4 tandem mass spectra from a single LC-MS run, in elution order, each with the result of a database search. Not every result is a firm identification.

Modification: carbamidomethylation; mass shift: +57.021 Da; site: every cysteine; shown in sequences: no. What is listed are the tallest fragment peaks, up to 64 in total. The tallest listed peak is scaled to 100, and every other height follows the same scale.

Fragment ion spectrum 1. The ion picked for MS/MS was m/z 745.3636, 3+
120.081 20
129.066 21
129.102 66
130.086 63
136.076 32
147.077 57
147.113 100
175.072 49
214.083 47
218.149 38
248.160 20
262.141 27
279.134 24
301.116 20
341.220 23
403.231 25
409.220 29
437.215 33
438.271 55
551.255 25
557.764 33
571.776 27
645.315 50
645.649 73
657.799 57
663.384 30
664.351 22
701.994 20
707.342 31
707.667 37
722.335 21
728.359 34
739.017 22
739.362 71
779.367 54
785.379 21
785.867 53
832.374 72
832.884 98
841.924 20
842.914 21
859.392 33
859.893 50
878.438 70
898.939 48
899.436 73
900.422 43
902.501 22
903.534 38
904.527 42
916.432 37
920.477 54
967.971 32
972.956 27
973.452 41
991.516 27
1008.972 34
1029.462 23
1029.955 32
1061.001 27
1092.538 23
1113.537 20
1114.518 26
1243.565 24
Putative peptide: LGEHNINVLEGNEQFVNSAK with a sodium ion in place of a proton (+21.982 Da); the site is not settled 40% or none of these 60%
Ion assignments:
120.081 20 imm F
129.066 21 ?
129.102 66 y1-H2O
130.086 63 y1-NH3
136.076 32 ?
147.077 57 ?
147.113 100 y1
175.072 49 ?
214.083 47 ?
218.149 38 y2
248.160 20 ?
262.141 27 ?
279.134 24 ?
301.116 20 internal EGN
341.220 23 ?
403.231 25 ?
409.220 29 a4
437.215 33 b4
438.271 55 ?
551.255 25 b5
557.764 33 ?
571.776 27 ?
645.315 50 ?
645.649 73 y17+++
657.799 57 ?
663.384 30 ?
664.351 22 b6
701.994 20 ?
707.342 31 ?
707.667 37 y19+++
722.335 21 ?
728.359 34 ?
739.017 22 ?
739.362 71 parent-H2O+++
779.367 54 ?
785.379 21 b14++
785.867 53 y14++
832.374 72 ?
832.884 98 ?
841.924 20 ?
842.914 21 ?
859.392 33 ?
859.893 50 ?
878.438 70 ?
898.939 48 ?
899.436 73 y16++
900.422 43 ?
902.501 22 ?
903.534 38 ?
904.527 42 ?
916.432 37 ?
920.477 54 ?
967.971 32 y17++
972.956 27 ?
973.452 41 ?
991.516 27 ?
1008.972 34 b18++
1029.462 23 ?
1029.955 32 ?
1061.001 27 y19++
1092.538 23 ?
1113.537 20 ?
1114.518 26 ?
1243.565 24 ?

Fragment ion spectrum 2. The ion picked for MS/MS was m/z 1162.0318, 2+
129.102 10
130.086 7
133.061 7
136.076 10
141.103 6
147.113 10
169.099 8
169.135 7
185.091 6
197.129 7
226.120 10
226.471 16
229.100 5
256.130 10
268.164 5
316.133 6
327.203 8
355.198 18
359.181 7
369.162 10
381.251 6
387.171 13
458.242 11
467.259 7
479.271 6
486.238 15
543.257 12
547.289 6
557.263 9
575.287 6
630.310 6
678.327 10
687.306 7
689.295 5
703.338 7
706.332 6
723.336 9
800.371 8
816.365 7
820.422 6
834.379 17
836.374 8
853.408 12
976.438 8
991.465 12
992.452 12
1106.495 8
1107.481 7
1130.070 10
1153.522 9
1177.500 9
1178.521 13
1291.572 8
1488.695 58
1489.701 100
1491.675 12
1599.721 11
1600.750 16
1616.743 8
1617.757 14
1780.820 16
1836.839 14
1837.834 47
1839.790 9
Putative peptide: MPSAVGYQPTLADEMGELQ(+0.98)ER 85% or none of these 15%
Molecular formula: C98H155N25O36S2; Monoisotopic mass: 2322.0508 Da; Intensity explained: 53%; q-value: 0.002
Ion assignments:
129.102 10 ?
130.086 7 ?
133.061 7 ?
136.076 10 imm Y
141.103 6 ?
147.113 10 ?
169.099 8 ?
169.135 7 ?
185.091 6 ?
197.129 7 ?
226.120 10 internal QP
226.471 16 ?
229.100 5 b2
256.130 10 internal PSA
268.164 5 ?
316.133 6 b3
327.203 8 ?
355.198 18 internal PSAV
359.181 7 ?
369.162 10 b4-H2O
381.251 6 ?
387.171 13 b4
458.242 11 a5
467.259 7 ?
479.271 6 ?
486.238 15 b5
543.257 12 b6
547.289 6 ?
557.263 9 ?
575.287 6 internal PSAVGY
630.310 6 ?
678.327 10 a7
687.306 7 ?
689.295 5 ?
703.338 7 ?
706.332 6 b7
723.336 9 ?
800.371 8 y14-H2O++
816.365 7 b8-H2O
820.422 6 ?
834.379 17 b8
836.374 8 ?
853.408 12 ?
976.438 8 ?
991.465 12 ?
992.452 12 y8
1106.495 8 ?
1107.481 7 y9
1130.070 10 ?
1153.522 9 parent-NH3++
1177.500 9 ?
1178.521 13 y10
1291.572 8 y11
1488.695 58 ?
1489.701 100 y13
1491.675 12 ?
1599.721 11 y14-H2O
1600.750 16 ?
1616.743 8 ?
1617.757 14 y14
1780.820 16 y15
1836.839 14 ?
1837.834 47 y16
1839.790 9 ?

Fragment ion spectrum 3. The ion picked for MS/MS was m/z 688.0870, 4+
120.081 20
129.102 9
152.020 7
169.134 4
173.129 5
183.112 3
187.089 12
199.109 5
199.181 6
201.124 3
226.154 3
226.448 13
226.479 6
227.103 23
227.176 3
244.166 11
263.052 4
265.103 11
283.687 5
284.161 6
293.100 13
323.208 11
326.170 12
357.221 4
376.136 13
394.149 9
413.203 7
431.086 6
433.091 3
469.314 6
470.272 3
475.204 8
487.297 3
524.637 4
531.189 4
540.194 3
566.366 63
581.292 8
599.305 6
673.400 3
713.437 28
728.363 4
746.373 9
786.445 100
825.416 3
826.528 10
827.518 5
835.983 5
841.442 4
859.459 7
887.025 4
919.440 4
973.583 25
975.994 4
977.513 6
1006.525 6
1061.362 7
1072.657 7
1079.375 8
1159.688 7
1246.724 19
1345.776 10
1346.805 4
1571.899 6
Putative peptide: PPCPPCPAPEFEGGPSVFLFPPKPK 90%
Molecular formula: C130H189N29O33S2; Monoisotopic mass: 2748.3444 Da; Intensity explained: 33%; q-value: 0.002; Peptide ends: one end was not made by the enzyme
Ion assignments:
120.081 20 imm F
129.102 9 y1-H2O
152.020 7 ?
169.134 4 ?
173.129 5 ?
183.112 3 ?
187.089 12 ?
199.109 5 ?
199.181 6 ?
201.124 3 ?
226.154 3 y2-H2O
226.448 13 ?
226.479 6 ?
227.103 23 ?
227.176 3 ?
244.166 11 y2
263.052 4 ?
265.103 11 ?
283.687 5 y5++
284.161 6 internal PSV
293.100 13 ?
323.208 11 internal PPK
326.170 12 ?
357.221 4 y6++
376.136 13 ?
394.149 9 ?
413.203 7 ?
431.086 6 ?
433.091 3 ?
469.314 6 y4
470.272 3 ?
475.204 8 ?
487.297 3 y8++
524.637 4 ?
531.189 4 ?
540.194 3 ?
566.366 63 y5
581.292 8 ?
599.305 6 ?
673.400 3 ?
713.437 28 y6
728.363 4 ?
746.373 9 ?
786.445 100 ?
825.416 3 ?
826.528 10 ?
827.518 5 ?
835.983 5 ?
841.442 4 ?
859.459 7 ?
887.025 4 ?
919.440 4 ?
973.583 25 y8
975.994 4 ?
977.513 6 ?
1006.525 6 ?
1061.362 7 ?
1072.657 7 y9
1079.375 8 ?
1159.688 7 y10
1246.724 19 ?
1345.776 10 ?
1346.805 4 ?
1571.899 6 ?

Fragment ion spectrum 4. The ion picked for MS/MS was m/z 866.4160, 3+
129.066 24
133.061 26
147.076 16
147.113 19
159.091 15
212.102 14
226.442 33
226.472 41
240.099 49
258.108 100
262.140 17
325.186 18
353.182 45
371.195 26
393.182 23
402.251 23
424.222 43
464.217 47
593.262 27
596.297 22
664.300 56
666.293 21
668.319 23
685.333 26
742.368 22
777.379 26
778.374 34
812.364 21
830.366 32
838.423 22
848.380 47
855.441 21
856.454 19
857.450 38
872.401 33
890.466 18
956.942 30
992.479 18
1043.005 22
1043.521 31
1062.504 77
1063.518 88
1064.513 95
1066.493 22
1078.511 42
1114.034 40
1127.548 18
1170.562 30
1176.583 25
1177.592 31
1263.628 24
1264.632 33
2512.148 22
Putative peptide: EQIAATAGISAGDQSIGDLIAEAMDK with a sodium ion in place of a proton (+21.982 Da) (unlocalised) 90%
Ion assignments:
129.066 24 internal AG
133.061 26 ?
147.076 16 ?
147.113 19 y1
159.091 15 ?
212.102 14 ?
226.442 33 ?
226.472 41 ?
240.099 49 b2-H2O
258.108 100 b2
262.140 17 y2
325.186 18 ?
353.182 45 b3-H2O
371.195 26 b3
393.182 23 y3
402.251 23 ?
424.222 43 b4-H2O
464.217 47 y4
593.262 27 y5
596.297 22 b6-H2O
664.300 56 y6
666.293 21 ?
668.319 23 b7-NH3
685.333 26 ?
742.368 22 b8
777.379 26 y7
778.374 34 ?
812.364 21 ?
830.366 32 ?
838.423 22 b9-NH3
848.380 47 ?
855.441 21 b9
856.454 19 ?
857.450 38 ?
872.401 33 ?
890.466 18 y8
956.942 30 y19++
992.479 18 y20++
1043.005 22 y21++
1043.521 31 ?
1062.504 77 y10
1063.518 88 ?
1064.513 95 ?
1066.493 22 ?
1078.511 42 y22++
1114.034 40 y23++
1127.548 18 ?
1170.562 30 y24++
1176.583 25 ?
1177.592 31 ?
1263.628 24 ?
1264.632 33 ?
2512.148 22 ?

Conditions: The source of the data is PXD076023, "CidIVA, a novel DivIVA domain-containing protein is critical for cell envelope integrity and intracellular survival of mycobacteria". The sample: organism: Mycobacterium smegmatis; material: cell lysate immunoprecipitate; treatment: anti-FLAG pull-down; time: 12 h growth. The digest was prepared with trypsin. Acquisition: HCD on orbitrap.